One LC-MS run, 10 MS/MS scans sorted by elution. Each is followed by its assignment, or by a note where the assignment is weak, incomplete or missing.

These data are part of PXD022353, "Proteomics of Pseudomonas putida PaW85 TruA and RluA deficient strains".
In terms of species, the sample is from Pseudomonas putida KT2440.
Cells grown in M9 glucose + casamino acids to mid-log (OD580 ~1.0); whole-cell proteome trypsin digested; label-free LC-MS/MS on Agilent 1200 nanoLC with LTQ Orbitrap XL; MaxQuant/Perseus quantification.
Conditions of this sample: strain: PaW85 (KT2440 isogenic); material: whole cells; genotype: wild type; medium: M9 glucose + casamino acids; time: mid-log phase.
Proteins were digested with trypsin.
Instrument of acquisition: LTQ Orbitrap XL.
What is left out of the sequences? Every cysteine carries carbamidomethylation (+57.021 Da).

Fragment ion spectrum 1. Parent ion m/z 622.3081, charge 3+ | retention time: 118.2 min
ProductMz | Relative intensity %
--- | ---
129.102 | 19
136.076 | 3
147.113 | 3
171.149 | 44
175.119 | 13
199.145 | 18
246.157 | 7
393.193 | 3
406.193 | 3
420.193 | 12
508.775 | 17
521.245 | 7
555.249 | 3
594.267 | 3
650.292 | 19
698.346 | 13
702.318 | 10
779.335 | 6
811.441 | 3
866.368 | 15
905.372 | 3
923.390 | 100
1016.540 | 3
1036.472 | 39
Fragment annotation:
| m/z | ion |
|---|---|
| 175.119 | y1 +R |
| 393.193 | y3 +SM |
| 521.245 | y4 +Q |
| 650.292 | y5 +E |
| 779.335 | y6 +E |
| 866.368 | y7 +S |
| 923.390 | y8 +G |
| 1036.472 | y9 +I |
| 199.145 | b2 +VV |
| 905.372 | y8-H2O |
| 698.346 | b8-H2O |
| 171.149 | a2 |
Ranking:
* VVSASNASIIGSEEQSMR: 0.99
Cleavages seen: 9 of 17 | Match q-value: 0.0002 | Neutral mass: 1863.902 Da

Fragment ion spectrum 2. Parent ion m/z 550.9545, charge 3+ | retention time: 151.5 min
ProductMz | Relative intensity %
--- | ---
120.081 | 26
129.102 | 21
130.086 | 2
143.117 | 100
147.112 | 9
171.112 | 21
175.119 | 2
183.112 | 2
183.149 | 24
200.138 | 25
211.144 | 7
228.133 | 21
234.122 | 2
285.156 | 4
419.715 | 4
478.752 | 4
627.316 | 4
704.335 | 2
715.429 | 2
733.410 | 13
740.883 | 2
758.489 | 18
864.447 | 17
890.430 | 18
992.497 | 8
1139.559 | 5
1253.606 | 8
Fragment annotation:
| m/z | ion |
|---|---|
| 147.112 | y1 +K |
| 733.410 | y6 |
| 864.447 | y7 +M |
| 992.497 | y8 +Q |
| 1139.559 | y9 +F |
| 1253.606 | y10 +N |
| 627.316 | y10++ |
| 740.883 | y12++ +NL |
| 171.112 | b2 +GL |
| 285.156 | b3 +N |
| 129.102 | y1-H2O |
| 130.086 | y1-NH3 |
| 143.117 | a2 |
| 200.138 | internal-LN-CO |
| 228.133 | internal-LN |
| 120.081 | imm F |
Ranking:
* GLNLNFQMSEELKK: 0.99
Cleavages seen: 8 of 13 | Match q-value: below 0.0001 | Neutral mass: 1649.842 Da

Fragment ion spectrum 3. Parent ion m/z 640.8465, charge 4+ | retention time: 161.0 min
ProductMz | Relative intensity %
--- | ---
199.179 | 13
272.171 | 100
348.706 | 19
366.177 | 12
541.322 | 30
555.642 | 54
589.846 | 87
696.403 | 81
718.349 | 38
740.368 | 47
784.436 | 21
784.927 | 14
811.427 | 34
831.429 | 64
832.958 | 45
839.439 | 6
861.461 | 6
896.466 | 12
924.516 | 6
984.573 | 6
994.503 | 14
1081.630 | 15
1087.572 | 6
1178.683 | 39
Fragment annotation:
| m/z | ion |
|---|---|
| 984.573 | y9 |
| 1081.630 | y10 +P |
| 541.322 | y10++ |
| 1178.683 | y11 +P |
| 589.846 | y11++ |
| 784.436 | y15++ |
| 832.958 | y16++ +P |
| 555.642 | y16+++ |
| 861.461 | y17++ +G |
| 366.177 | b3 +VEH |
| 740.368 | b6 +LFN |
| 839.439 | b7 +V |
| 896.466 | b8 +G |
| 1087.572 | b21++ |
Ranking:
* VEHLFNVGPGAFNPPPKVDSAIVR: 0.90
Cleavages seen: 9 of 23 | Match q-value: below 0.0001 | Neutral mass: 2559.357 Da

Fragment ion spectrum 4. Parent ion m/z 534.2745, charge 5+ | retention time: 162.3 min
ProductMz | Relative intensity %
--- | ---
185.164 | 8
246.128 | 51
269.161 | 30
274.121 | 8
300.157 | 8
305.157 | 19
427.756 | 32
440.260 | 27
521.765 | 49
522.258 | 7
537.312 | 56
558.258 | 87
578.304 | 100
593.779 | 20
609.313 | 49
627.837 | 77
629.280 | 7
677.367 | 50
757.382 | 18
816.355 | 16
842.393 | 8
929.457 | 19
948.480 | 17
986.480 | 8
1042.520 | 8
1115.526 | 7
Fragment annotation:
| m/z | ion |
|---|---|
| 629.280 | y5 |
| 757.382 | y6 +K |
| 1042.520 | y9 +DAV |
| 521.765 | y9++ |
| 578.304 | y10++ +L |
| 627.837 | y11++ +V |
| 677.367 | y12++ +V |
| 274.121 | b2 +CL |
| 816.355 | b7 |
| 929.457 | b8 +L |
| 986.480 | b9 +G |
| 1115.526 | b10 +E |
| 558.258 | b10++ |
| 593.779 | b11++ +A |
| 246.128 | a2 |
| 300.157 | internal-GEL |
Ranking:
* CLAERGELGEAQVVLDAVKTDEHK: 0.99
Cleavages seen: 12 of 23 | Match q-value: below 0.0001 | Neutral mass: 2666.336 Da

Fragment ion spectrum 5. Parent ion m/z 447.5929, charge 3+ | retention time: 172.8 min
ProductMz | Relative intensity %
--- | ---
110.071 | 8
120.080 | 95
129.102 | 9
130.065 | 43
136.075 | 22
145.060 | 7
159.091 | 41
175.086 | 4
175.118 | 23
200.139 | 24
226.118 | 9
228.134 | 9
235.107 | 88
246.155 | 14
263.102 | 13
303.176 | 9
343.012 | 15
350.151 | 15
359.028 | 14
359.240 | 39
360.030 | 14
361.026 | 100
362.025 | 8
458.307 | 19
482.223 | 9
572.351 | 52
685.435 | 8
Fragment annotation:
| m/z | ion |
|---|---|
| 175.118 | y1 +R |
| 246.155 | y2 +A |
| 359.240 | y3 +L |
| 458.307 | y4 +V |
| 572.351 | y5 +N |
| 685.435 | y6 +L |
Ranking:
* ANSNLGVLNVLAR: 0.50
* ANSNIGVLNVLAR: 0.50
The sequence fits with Ile and with Leu.
Neutral mass: 1339.757 Da

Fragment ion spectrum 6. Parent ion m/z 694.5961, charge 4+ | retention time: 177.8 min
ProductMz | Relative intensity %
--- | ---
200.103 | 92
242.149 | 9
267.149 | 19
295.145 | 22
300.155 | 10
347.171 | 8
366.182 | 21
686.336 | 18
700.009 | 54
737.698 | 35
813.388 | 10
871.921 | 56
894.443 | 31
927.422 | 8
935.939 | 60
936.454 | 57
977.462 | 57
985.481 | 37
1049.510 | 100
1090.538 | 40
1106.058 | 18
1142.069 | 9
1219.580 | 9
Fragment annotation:
| m/z | ion |
|---|---|
| 871.921 | y15++ |
| 935.939 | y16++ +Q |
| 985.481 | y17++ +V |
| 1049.510 | y19++ +GA |
| 700.009 | y19+++ |
| 1106.058 | y20++ +L |
| 737.698 | y20+++ |
| 200.103 | b2 +AQ |
| 347.171 | b3 +F |
| 242.149 | internal-ALG |
| 267.149 | internal-FF-CO |
| 295.145 | internal-FF |
| 366.182 | internal-FFA |
Ranking:
* AQFFALGAVQSEEHDEEGRSLLSVR: 0.90
Cleavages seen: 7 of 24 | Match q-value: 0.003 | Neutral mass: 2774.355 Da
Apparently also in the isolation window: GIELDDSDLWVK, 2+, precursor 695.35. Ions: b3 300.155, y8 977.462, y9 1090.538, y10 1219.580

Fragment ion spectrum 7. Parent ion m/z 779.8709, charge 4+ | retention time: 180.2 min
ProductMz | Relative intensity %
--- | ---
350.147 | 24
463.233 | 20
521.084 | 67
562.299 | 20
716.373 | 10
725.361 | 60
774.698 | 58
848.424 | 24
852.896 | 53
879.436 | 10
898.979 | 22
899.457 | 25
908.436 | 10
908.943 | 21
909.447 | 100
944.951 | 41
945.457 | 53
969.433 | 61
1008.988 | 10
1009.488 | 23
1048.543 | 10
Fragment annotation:
| m/z | ion |
|---|---|
| 463.233 | y4 |
| 562.299 | y5 +V |
| 725.361 | y6 +Y |
| 969.433 | y8 +DE |
| 852.896 | b15++ |
| 909.447 | b16++ +L |
| 944.951 | b17++ +A |
| 1008.988 | b19++ +AG |
| 350.147 | internal-PHD |
| 945.457 | b17++ 13C |
| 1009.488 | b19++ 13C |
Ranking:
* IFPHDPGTLPNREDDLAAGMDEYVNMAK: 0.90
Cleavages seen: 8 of 27 | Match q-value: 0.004 | Neutral mass: 3115.454 Da

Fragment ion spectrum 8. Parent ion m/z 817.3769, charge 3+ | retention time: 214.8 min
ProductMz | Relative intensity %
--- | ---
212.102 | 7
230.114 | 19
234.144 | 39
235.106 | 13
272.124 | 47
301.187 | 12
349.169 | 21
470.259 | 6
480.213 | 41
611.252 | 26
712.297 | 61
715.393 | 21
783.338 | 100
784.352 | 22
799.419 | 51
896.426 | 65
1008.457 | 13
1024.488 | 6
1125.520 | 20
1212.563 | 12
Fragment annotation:
| m/z | ion |
|---|---|
| 234.144 | y2 +SK |
| 349.169 | y3 +D |
| 480.213 | y4 +M |
| 611.252 | y5 +M |
| 712.297 | y6 +T |
| 783.338 | y7 +A |
| 896.426 | y8 +L |
| 1024.488 | y9 +Q |
| 1125.520 | y10 +T |
| 1212.563 | y11 +S |
| 272.124 | b3 +GVD |
| 212.102 | internal-TQ-H2O |
| 230.114 | internal-TQ |
| 235.106 | internal-FS |
Ranking:
* GVDFSASMKDSLSTQLATMMDSK: 0.99
Cleavages seen: 11 of 22 | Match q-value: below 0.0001 | Neutral mass: 2449.109 Da

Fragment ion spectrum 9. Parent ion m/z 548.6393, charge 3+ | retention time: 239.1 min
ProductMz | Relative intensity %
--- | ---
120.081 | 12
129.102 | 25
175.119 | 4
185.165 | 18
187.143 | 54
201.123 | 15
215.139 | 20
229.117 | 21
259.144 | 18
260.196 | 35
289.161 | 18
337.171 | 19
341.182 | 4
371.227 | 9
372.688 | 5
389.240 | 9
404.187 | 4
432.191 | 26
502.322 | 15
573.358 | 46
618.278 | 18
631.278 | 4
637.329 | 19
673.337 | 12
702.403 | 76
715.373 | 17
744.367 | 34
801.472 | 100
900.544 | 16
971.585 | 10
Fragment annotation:
| m/z | ion |
|---|---|
| 260.196 | y2 +LK |
| 389.240 | y3 +E |
| 502.322 | y4 +L |
| 573.358 | y5 +A |
| 702.403 | y6 +E |
| 801.472 | y7 +V |
| 900.544 | y8 +V |
| 971.585 | y9 +A |
| 215.139 | b2 +IT |
| 432.191 | b4 +GC |
| 673.337 | b6 +IQ |
| 744.367 | b7 +A |
| 129.102 | y1-H2O |
| 371.227 | y3-H2O |
| 187.143 | a2 |
| 201.123 | internal-VE-CO |
| 229.117 | internal-VE |
Ranking:
* ITGCIQAVVEALELK: 0.99
Cleavages seen: 10 of 14 | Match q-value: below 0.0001 | Neutral mass: 1642.896 Da

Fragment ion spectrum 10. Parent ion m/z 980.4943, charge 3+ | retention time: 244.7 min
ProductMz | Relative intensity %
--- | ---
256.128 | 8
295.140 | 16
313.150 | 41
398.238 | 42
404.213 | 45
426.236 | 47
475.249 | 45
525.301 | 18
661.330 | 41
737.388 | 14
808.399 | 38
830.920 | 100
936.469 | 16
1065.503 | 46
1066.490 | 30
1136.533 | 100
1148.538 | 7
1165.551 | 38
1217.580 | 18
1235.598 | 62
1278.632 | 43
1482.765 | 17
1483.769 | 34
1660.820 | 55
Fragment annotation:
| m/z | ion |
|---|---|
| 404.213 | y4 |
| 475.249 | y5 +A |
| 661.330 | y6 +W |
| 808.399 | y7 +F |
| 936.469 | y8 +Q |
| 1065.503 | y9 +E |
| 1136.533 | y10 +A |
| 1235.598 | y11 +V |
| 1660.820 | y16 |
| 830.920 | y16++ |
| 737.388 | b6 |
| 1165.551 | b10 |
| 1278.632 | b11 +I |
| 1217.580 | y11-H2O |
| 1148.538 | b10-NH3 |
| 256.128 | internal-PGT |
| 313.150 | internal-PGTG |
| 426.236 | internal-PGTGI |
| 525.301 | internal-PGTGIV |
Ranking:
* VLYDFVNNEAIPGTGIVAEQFWAGAEK at M+1: 0.90
Cleavages seen: 11 of 26 | Neutral mass: 2938.461 Da (M+1 peak)